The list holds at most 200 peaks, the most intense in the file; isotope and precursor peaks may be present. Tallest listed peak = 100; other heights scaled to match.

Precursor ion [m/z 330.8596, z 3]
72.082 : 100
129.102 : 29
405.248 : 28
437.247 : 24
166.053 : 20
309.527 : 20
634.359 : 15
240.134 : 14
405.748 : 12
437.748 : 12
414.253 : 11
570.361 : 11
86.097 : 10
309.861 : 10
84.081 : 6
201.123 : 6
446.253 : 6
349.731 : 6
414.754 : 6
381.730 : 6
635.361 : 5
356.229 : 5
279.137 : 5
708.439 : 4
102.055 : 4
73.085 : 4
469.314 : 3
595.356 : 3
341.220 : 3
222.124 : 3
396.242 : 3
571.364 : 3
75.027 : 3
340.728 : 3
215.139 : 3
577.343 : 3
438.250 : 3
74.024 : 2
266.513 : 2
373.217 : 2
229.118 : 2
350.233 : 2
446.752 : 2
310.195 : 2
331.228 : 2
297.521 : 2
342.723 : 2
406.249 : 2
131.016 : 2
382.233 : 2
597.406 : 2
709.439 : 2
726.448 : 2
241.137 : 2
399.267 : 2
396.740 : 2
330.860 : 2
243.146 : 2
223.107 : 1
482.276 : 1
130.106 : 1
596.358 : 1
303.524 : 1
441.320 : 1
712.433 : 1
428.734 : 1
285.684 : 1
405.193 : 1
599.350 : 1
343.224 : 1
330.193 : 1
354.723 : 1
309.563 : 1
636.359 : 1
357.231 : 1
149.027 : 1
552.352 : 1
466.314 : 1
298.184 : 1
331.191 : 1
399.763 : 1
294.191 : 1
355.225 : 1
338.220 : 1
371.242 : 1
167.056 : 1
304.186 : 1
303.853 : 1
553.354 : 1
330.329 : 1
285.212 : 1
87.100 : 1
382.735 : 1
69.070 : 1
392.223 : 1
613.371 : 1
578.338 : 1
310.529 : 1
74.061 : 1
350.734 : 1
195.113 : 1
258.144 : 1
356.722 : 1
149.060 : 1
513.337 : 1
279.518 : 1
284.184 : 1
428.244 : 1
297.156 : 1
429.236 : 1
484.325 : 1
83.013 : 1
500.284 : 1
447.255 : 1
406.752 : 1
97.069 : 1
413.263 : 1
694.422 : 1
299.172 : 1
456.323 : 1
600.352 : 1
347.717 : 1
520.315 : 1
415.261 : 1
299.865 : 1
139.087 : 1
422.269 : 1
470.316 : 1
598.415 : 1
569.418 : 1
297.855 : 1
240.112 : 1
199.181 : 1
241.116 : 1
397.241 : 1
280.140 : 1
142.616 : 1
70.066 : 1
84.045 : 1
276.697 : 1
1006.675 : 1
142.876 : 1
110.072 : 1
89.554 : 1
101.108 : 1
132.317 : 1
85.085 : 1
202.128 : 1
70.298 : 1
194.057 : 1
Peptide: VEKGGKIIM[Oxidation]
Assignment confidence: secure, 99%
PTMs: oxidation on M9 | Molecular formula: C43H79N11O13S | Protein's organism: Homo sapiens | Observed mass: 989.557 Da | Stretches of unproven order: none
Peak identities:
imm(V) 72.082
y8-H2O++ 437.247
y1 166.053
precursor-CH4SO+++ 309.527
y6 634.359
int EK-H2O 240.134
y8-H2O++ 13C 437.748
y8-CH4SO++ 414.253
y6-CH4SO 570.361
imm(L/I) 86.097
precursor-CH4SO+++ 13C 309.861
imm(K-NH3) 84.081
a2 201.123
y8++ 446.253
y7-CH4SO++ 349.731
y8-CH4SO++ 13C 414.754
y7++ 381.730
y6 13C 635.361
int GGKI 356.229
y2 279.137
imm(E) 102.055
imm(V) 13C 73.085
y6-CH4SO 13C 571.364
y2-CH4SO 215.139
y5 577.343
y8-H2O++ 13C2 438.250
y7-NH3++ 373.217
b2 229.118
y7-CH4SO++ 13C 350.233
y8++ 13C 446.752
precursor-CH4SO+++ 13C2 310.195
y7++ 13C 382.233
int EK-H2O 13C 241.137
precursor+++ 330.860
int KGG 243.146
b7 712.433
b6 599.350
y6 13C2 636.359
int GGKI 13C 357.231
precursor+++ 13C 331.191
int KGGK 371.242
y1 13C 167.056
imm(L/I) 13C 87.100
y7++ 13C2 382.735
y3 392.223
precursor-CH4SO+++ 13C3 310.529
y7-CH4SO++ 13C2 350.734
int EK 258.144
b7++ 356.722
y5-CH4SO 513.337
y8++ 13C2 447.255
b8++ 413.263
b7-H2O 694.422
b6 13C 600.352
b7-H2O++ 347.717
y4 520.315
y2 13C 280.140
imm(E-H2O) 84.045
imm(K) 101.108
imm(K-NH3) 13C 85.085
a2 13C 202.128

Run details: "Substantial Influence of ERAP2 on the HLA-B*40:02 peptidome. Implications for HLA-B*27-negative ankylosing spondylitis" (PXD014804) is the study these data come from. Organism of origin: Homo sapiens. HLA class I peptides immunopurified from 1x10^9 cells with W6/32 antibody, eluted with 1% TFA, 5 kDa filtered; Reprosil C18-Aqua capillary column, 180 min 7-40% acetonitrile gradient, Q Exactive Plus data-dependent MS/MS. Recorded for this sample: strain: HMy2.C1R transfected with HLA-B*40:02; material: B lymphoblastoid cells; extract: HLA class I-bound peptides (W6/32 immunoaffinity, acid elution). Which protease was used? None; the peptides were measured undigested. Fragment ions were generated by HCD.